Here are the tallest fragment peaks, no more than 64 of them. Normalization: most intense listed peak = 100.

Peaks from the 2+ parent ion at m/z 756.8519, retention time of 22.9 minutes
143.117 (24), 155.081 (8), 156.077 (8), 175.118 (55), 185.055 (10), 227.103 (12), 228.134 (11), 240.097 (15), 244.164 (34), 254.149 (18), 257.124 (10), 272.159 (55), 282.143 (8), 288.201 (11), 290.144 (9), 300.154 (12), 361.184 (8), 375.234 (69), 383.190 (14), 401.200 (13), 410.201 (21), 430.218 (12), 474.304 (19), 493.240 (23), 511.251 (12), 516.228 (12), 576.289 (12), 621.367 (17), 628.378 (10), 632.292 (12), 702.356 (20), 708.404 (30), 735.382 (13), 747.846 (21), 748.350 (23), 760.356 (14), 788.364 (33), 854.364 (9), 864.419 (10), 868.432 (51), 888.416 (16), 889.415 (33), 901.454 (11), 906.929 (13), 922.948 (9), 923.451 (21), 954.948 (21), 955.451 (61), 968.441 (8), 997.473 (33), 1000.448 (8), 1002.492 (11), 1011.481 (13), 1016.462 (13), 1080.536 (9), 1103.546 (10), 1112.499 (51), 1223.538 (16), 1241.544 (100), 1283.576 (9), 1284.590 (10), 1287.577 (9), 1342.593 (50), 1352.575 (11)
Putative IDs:
#1 [Acetyl]-KTEDEC[Carbamidomethyl]SFVSLR (prob. 0.95)
#2 K[Acetyl]TEDEC[Carbamidomethyl]SFVSLR (prob. 0.05)
Modified residues: acetylation on the N-terminus and carbamidomethylation on C6 | Chemical formula: C63H101N17O24S | Mass error: -2.2 ppm | Protein match: E3 ubiquitin-protein ligase RNF213 (RNF213, Q63HN8) | Location: 2628-2639 | Measured neutral mass: 1511.689 Da
Identified fragments, taking the likeliest candidate:
a(1) 143.117
y(1) 175.118
a(2) 244.164
b(2)-18 254.149
b(2) 272.159
y(2) 288.201
y(3) 375.234
b(3)-18 383.190
b(3) 401.200
y(4) 474.304
b(4) 516.228
y(5) 621.367
y(6) 708.404
precursor-18(2+) 747.846
precursor-18(2+) 13C 748.350
y(7) 868.432
y(8) 997.473
y(9) 1112.499
y(10)-18 1223.538
y(10) 1241.544
y(11) 1342.593

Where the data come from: organism=Homo sapiens. The sample: run type: fraction series; strain: Jurkat; material: cell lysate; extract: ubiquitinated peptides (COFRADIC enrichment); method: Q Exactive. Protease used: trypsin. Fragmentation method: HCD.